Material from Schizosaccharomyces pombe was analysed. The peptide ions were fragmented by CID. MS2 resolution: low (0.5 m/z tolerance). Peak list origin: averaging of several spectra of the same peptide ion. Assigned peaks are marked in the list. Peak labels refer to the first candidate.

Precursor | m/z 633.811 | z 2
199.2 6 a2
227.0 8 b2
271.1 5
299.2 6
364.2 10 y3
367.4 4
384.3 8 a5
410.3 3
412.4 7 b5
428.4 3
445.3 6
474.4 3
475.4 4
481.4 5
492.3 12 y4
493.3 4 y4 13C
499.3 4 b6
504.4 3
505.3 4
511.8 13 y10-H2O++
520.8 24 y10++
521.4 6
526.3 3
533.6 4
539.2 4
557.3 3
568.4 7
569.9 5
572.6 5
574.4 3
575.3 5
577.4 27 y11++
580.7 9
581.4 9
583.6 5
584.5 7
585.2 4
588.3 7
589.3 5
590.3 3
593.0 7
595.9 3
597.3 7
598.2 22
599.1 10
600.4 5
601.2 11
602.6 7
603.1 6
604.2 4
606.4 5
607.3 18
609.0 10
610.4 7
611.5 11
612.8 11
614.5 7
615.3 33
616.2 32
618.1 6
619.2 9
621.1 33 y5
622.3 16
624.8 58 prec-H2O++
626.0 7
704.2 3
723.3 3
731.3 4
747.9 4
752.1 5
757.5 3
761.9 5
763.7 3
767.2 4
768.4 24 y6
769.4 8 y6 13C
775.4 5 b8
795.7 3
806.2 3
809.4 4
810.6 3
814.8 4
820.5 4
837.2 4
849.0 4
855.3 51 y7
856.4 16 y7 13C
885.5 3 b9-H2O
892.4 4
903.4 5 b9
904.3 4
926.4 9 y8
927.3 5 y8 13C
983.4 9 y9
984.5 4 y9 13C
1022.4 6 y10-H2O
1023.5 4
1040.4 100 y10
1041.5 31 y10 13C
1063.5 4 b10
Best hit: ILGGASFEQC(cam)GK
ID confidence: high
Other contenders: none found
Modifications: carbamidomethylation on C10
Chemical formula: C54H87N15O18S
Calculated monoisotopic mass: 1265.6074 Da
Species: Schizosaccharomyces pombe
Order not shown by the fragments: G11-K12